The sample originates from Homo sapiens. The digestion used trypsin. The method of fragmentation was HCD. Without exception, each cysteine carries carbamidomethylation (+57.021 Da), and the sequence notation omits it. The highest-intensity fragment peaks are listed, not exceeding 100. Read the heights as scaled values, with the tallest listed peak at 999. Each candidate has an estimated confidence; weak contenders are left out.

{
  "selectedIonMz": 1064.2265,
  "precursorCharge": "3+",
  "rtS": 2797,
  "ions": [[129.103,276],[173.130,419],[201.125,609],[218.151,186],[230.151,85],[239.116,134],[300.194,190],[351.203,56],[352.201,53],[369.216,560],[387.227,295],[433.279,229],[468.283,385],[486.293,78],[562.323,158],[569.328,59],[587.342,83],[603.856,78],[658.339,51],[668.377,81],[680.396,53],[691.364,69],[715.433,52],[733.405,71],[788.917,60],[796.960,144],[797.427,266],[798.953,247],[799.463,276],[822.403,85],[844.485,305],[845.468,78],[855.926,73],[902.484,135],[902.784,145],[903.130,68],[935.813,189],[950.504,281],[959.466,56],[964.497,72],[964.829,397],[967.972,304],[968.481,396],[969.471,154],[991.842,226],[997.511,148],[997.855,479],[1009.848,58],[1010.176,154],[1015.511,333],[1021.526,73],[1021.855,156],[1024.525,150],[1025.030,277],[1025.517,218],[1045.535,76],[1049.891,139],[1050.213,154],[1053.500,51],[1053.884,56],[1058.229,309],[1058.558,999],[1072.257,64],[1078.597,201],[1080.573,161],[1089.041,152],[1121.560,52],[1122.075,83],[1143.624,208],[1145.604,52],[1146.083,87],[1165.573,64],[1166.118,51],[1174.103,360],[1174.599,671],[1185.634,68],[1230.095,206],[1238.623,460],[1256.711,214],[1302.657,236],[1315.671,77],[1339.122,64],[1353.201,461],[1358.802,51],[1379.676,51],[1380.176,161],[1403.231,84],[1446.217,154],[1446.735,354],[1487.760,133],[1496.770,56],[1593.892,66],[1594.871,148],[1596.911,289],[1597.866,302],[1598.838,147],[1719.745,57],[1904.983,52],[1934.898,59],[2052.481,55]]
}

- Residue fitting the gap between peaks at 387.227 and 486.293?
  The spacing comes out at 99.066. That corresponds to valine (V), residue mass 99.068.

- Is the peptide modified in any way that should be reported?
  None.

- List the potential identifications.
  SLVSVTKEGLELPEDEEEKKKMEESKAK, 0.99

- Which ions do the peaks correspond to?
  precursor-17(3+) 1058.558, y20(2+)+i 1174.599, b2 201.125, b4-18 369.216, y23(2+) 1353.201, y21(2+) 1238.623, a2 173.130, y16(2+)+i 968.481, b5-18 468.283, y20(2+) 1174.103, y12-18 1446.735, y17-18(2+) 1015.511, precursor-18(3+) 1058.229, b8 844.485, y16(2+) 967.972, b4 387.227, y8 950.504, y17(2+)+i 1025.030, y1-18 129.103, y22(2+) 1302.657, y4 433.279, b12 1256.711, b11 1143.624, y21-17(2+) 1230.095, y9 1078.597, b3 300.194, y2 218.151, b24(2+)+i 1380.176, y5 562.323, y25(2+) 1446.217, y18(2+) 1089.041, y17(2+) 1024.525, y26(3+) 997.511, y7 822.403, internal TK 230.151, b6 587.342, y11(2+) 668.377, b5 486.293, y10(2+) 603.856, y25(3+) 964.497, b14-17(2+) 733.405, y6 691.364, y20-17(2+) 1165.573, b6-18 569.328, y16-17(2+) 959.466, b7 715.433, b24(2+) 1379.676